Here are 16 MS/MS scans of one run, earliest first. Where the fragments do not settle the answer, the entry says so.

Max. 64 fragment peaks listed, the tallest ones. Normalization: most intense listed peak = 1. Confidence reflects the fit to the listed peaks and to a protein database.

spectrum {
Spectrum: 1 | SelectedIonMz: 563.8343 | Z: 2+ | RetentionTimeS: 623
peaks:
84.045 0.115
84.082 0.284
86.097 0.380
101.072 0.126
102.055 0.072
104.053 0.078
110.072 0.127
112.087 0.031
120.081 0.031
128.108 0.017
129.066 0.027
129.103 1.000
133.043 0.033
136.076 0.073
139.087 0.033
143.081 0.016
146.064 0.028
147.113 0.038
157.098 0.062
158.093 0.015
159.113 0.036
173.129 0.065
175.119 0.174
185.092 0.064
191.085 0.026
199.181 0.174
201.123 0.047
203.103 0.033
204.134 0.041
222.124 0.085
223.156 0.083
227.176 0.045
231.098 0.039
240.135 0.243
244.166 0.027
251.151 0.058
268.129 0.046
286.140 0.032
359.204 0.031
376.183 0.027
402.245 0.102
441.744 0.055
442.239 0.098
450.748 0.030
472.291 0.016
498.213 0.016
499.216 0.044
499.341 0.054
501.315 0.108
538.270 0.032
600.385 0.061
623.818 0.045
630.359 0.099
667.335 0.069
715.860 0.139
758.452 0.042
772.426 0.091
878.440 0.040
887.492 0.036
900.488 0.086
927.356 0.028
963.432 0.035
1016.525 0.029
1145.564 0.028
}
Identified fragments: nothing assigned
Putative peptide: unidentified

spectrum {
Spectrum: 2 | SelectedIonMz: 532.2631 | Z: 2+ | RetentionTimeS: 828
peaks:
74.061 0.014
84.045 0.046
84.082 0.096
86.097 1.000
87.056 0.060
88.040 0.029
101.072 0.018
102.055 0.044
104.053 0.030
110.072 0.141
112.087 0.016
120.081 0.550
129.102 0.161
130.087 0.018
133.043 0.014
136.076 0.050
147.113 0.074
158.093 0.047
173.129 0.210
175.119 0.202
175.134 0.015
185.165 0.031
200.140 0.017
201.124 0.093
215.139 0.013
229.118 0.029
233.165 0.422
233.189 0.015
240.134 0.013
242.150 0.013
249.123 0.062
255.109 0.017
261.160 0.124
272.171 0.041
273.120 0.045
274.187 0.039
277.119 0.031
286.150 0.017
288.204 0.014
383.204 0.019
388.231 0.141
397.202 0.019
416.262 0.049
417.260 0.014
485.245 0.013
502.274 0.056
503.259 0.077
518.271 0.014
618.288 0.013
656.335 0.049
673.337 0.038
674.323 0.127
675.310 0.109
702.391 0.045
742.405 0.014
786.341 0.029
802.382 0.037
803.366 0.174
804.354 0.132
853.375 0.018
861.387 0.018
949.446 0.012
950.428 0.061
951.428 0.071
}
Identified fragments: nothing assigned
Putative peptide: no reliable match

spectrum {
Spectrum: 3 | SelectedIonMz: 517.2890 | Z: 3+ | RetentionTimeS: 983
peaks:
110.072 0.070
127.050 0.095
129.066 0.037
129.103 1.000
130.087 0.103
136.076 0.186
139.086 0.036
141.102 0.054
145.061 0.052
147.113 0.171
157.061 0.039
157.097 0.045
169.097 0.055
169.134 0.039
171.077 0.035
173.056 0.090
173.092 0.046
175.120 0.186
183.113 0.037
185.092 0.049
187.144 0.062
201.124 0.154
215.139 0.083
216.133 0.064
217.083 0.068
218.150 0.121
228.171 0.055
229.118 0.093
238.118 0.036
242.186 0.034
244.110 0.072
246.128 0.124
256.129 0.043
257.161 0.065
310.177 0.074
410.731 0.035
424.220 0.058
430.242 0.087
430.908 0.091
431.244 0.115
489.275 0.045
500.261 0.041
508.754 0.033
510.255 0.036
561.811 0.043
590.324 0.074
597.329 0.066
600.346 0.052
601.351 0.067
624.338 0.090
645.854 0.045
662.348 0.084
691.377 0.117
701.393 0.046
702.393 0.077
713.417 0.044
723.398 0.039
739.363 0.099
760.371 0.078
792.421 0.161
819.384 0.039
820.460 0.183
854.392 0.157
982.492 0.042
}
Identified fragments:
* 129.103 = y1-H2O
* 136.076 = immonium Y
* 147.113 = y1
* 201.124 = y2-NH3
* 218.150 = y2
* 130.087 = y1-NH3
* 739.363 = y7
* 228.171 = b2
* 510.255 = y4
Putative peptide: VKVELKNGATYEAK
Probability correct: 80%
Other contenders: other [20%]

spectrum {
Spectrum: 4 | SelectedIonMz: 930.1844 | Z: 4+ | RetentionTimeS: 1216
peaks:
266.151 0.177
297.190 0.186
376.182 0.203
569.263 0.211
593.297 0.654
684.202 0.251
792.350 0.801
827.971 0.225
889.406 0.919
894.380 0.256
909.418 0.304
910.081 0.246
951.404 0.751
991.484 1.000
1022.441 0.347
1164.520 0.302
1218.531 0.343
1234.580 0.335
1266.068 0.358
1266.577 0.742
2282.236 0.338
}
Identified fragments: nothing assigned
Putative peptide: no peptide assigned

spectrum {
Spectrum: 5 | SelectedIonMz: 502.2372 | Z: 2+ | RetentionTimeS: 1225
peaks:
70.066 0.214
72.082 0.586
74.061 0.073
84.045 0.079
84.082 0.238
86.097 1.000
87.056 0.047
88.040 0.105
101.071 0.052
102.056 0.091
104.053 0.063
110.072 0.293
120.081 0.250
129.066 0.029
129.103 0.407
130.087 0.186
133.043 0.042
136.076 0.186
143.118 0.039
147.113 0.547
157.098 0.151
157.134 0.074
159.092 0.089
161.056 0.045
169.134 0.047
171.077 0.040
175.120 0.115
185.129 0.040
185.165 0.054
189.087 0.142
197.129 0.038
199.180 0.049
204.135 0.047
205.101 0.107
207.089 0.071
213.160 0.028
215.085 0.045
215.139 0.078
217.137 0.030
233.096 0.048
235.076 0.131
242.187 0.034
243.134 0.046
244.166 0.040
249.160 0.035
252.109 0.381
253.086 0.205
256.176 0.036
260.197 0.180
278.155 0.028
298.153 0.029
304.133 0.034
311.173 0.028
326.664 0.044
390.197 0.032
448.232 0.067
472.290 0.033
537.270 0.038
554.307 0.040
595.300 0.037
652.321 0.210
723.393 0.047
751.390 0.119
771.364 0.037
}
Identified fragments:
* 147.113 = y1
* 129.103 = y1-H2O
* 120.081 = immonium F
* 84.082 = immonium K-NH3
* 130.087 = y1-NH3
* 136.076 = immonium Y
* 205.101 = a2
* 102.056 = immonium E
* 84.045 = immonium E-H2O
* 74.061 = a1
* 104.053 = immonium M
* 233.096 = b2
* 204.135 = y2
* 215.085 = b2-H2O
* 537.270 = y5
* 771.364 = y7
* 304.133 = b3
* 390.197 = y4
Putative peptide: TMAYFGEGK
Probability correct: 75%
Other contenders: HNPVFGVM(+15.99)S [5%]; other [20%]
The fragments do not clearly separate these candidates.

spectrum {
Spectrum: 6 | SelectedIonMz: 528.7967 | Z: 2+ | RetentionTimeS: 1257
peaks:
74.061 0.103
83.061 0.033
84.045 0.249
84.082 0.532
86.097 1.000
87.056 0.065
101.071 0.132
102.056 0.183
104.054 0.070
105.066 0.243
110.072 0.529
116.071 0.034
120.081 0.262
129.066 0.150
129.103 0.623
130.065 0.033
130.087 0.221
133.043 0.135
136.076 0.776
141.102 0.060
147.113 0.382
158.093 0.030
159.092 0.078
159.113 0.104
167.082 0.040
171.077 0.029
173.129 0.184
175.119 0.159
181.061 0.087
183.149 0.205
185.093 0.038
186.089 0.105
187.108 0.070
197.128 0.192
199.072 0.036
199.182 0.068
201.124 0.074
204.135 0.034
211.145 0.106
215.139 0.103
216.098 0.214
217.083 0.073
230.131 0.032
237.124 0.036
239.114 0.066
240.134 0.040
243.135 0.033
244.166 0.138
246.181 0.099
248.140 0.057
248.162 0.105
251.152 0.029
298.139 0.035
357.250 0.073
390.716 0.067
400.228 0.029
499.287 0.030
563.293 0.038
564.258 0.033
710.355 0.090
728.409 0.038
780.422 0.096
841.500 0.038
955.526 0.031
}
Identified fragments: nothing assigned
Putative peptide: none found

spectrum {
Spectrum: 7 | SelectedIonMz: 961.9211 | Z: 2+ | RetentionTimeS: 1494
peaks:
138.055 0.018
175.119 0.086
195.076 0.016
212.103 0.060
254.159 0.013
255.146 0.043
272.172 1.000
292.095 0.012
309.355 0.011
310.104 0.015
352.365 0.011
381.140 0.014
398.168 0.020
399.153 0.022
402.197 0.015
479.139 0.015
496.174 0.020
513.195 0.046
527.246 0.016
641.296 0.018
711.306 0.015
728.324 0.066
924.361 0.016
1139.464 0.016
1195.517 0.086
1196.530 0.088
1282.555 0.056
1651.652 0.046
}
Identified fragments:
* 272.172 = y2
* 175.119 = y1
* 1651.652 = b14
* 255.146 = y2-NH3
* 254.159 = y2-H2O
Putative peptide: QANC(+57.02)NC(+57.02)LSSQC(+57.02)LSQPR
Probability correct: 30%
Other contenders: other [70%]

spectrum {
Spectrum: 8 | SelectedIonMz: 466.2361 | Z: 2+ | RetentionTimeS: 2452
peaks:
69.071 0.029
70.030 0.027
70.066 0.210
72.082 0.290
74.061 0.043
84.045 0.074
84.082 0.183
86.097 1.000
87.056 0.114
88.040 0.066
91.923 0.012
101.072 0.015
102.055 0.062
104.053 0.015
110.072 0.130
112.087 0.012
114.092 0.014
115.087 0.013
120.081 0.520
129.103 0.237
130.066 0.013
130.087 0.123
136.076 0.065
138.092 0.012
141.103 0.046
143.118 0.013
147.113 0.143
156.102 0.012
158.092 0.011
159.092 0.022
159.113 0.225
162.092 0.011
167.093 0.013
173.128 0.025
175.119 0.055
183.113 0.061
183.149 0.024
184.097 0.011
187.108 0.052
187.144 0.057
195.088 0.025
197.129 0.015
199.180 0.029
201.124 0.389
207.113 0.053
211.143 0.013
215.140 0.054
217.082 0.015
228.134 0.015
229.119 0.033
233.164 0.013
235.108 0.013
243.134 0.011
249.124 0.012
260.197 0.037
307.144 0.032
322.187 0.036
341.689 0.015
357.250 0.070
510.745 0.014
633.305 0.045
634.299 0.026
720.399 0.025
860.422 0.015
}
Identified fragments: nothing assigned
Putative peptide: no confident match

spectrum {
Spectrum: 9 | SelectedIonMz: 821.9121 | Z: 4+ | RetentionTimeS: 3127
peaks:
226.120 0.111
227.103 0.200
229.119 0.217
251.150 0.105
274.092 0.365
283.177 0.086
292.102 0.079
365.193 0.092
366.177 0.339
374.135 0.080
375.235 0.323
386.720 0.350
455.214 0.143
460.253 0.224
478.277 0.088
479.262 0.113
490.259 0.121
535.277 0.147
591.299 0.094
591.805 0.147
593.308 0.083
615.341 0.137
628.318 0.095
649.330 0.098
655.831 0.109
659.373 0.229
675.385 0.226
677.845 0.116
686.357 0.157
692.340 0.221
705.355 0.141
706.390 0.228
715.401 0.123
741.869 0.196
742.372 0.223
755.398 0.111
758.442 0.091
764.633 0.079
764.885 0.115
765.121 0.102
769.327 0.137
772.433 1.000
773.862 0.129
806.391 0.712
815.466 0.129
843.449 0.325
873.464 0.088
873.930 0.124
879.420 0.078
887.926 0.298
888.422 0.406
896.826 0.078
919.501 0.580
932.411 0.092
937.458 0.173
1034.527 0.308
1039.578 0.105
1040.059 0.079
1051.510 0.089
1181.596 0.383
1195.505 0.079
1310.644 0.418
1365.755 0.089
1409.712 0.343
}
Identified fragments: nothing assigned
Putative peptide: unidentified

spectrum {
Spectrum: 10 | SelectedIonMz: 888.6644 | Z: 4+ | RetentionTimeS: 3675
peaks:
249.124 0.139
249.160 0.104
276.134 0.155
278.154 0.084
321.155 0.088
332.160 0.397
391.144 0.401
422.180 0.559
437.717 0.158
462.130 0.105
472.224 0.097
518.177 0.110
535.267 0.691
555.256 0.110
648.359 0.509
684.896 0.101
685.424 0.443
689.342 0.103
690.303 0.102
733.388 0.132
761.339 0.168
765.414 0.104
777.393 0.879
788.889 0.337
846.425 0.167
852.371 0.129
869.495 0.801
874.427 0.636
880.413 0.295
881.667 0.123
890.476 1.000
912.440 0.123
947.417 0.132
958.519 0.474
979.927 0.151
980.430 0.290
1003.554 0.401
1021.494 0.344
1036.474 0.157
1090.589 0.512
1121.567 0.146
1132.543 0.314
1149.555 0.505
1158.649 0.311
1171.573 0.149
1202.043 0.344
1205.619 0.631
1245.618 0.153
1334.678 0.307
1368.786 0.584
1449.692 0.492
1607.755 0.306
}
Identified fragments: nothing assigned
Putative peptide: none found

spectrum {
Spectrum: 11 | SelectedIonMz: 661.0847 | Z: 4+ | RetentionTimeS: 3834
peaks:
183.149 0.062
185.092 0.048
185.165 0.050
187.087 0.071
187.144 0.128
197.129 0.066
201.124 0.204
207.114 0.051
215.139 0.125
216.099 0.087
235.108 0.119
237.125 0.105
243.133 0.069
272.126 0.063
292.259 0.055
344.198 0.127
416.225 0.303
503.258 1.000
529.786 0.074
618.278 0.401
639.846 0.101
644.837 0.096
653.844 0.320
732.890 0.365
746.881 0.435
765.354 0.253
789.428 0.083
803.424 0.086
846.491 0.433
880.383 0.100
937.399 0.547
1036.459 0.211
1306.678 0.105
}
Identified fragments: nothing assigned
Putative peptide: no confident match

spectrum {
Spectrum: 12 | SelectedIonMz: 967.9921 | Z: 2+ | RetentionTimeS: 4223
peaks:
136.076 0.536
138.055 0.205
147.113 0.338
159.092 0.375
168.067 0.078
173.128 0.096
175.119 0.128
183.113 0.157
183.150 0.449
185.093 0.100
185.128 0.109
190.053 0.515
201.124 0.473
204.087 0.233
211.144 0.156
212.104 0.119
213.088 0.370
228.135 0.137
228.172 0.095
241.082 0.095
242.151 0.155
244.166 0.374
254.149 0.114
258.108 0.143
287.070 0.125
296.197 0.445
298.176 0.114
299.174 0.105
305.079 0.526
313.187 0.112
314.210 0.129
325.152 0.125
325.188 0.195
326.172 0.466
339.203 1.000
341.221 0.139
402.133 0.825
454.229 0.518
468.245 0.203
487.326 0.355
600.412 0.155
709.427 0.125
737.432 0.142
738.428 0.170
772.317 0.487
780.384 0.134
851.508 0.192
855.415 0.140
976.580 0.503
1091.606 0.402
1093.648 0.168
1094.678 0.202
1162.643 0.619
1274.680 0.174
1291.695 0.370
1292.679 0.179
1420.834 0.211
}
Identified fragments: nothing assigned
Putative peptide: no confident match

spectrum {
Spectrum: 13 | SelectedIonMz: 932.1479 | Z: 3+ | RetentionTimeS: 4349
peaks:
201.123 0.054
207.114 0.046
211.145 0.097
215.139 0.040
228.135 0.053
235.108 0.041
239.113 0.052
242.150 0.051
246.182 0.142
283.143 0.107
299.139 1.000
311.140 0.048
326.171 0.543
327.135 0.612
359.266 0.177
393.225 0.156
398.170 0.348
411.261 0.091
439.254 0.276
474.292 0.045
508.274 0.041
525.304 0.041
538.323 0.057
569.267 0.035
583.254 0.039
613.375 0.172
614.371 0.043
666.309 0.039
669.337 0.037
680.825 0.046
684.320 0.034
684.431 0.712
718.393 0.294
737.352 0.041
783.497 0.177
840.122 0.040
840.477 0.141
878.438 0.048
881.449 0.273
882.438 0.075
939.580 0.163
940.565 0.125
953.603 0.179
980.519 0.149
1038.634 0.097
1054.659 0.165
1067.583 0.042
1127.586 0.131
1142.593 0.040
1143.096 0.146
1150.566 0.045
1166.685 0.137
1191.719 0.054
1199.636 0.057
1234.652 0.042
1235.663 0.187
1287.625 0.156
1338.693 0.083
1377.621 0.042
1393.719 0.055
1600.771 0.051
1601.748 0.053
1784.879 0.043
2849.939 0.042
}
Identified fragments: nothing assigned
Putative peptide: no confident match

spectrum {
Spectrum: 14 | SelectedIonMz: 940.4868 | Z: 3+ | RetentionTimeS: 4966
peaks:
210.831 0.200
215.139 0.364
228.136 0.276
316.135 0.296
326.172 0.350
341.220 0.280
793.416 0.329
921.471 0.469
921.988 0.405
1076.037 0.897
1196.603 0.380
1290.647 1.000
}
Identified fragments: nothing assigned
Putative peptide: no reliable match

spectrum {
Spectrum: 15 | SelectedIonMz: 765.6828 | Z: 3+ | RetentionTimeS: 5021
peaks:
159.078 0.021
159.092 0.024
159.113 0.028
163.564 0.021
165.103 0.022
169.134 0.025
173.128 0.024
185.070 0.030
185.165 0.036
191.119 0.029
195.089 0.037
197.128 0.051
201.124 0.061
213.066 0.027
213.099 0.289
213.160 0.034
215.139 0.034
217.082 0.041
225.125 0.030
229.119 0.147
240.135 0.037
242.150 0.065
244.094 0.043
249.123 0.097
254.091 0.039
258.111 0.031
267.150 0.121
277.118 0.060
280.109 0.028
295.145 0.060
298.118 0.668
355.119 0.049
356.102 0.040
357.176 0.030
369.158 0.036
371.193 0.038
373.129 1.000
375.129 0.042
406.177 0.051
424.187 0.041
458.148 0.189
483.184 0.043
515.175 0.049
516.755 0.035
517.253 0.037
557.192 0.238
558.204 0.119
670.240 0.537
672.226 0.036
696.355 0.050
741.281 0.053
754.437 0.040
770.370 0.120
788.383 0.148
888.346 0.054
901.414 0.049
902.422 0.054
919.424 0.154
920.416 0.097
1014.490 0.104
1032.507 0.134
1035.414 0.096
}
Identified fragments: nothing assigned
Putative peptide: no peptide assigned

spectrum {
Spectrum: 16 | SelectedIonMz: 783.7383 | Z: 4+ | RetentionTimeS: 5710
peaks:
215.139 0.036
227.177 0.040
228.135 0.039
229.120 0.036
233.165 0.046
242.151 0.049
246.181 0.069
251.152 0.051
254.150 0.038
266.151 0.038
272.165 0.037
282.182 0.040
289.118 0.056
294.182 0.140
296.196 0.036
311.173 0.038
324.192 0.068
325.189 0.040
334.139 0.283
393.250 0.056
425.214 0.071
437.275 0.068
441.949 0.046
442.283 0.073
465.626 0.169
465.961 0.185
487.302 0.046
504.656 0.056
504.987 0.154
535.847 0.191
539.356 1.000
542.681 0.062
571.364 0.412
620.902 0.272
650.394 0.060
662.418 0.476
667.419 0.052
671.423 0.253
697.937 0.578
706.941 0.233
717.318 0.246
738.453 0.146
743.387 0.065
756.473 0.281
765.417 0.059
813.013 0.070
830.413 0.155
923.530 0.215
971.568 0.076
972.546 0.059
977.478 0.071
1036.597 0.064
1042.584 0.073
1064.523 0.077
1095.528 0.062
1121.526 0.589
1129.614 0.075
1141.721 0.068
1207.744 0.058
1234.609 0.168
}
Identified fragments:
* 539.356 = y5
* 697.937 = b14-H2O++
* 662.418 = b13-H2O++
* 571.364 = b11++
* 756.473 = b15++
* 620.902 = b12++
* 671.423 = b13++
* 706.941 = b14++
* 923.530 = y9
* 535.847 = b10++
* 738.453 = y7
* 294.182 = int. PPV
* 442.283 = b8-NH3++
* 813.013 = b16++
* 246.181 = y2
* 1141.721 = b11
* 650.394 = y6-NH3
* 393.250 = int. PPVV
* 504.656 = b15+++
* 667.419 = y6
* 251.152 = b2
* 242.151 = int. AVA
* 227.177 = int. LL
* 282.182 = int. PAL
* 228.135 = int. LN
* 215.139 = int. TI
* 296.196 = int. PVV
Putative peptide: HLVLRPALAVAVTAVLSTIGLLNAAQPPVVK
Probability correct: 90%
Other contenders: none found

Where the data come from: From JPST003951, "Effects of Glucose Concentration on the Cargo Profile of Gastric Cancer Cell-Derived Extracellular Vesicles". In terms of species, the sample is from Mus musculus. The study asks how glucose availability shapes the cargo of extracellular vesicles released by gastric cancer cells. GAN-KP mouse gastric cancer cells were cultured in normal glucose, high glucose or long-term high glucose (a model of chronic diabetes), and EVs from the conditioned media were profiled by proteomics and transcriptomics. Recorded for this sample: strain: GAN-KP gastric cancer cells; material: extracellular vesicles from conditioned medium. Protease: trypsin. What were the spectra measured on? Q Exactive.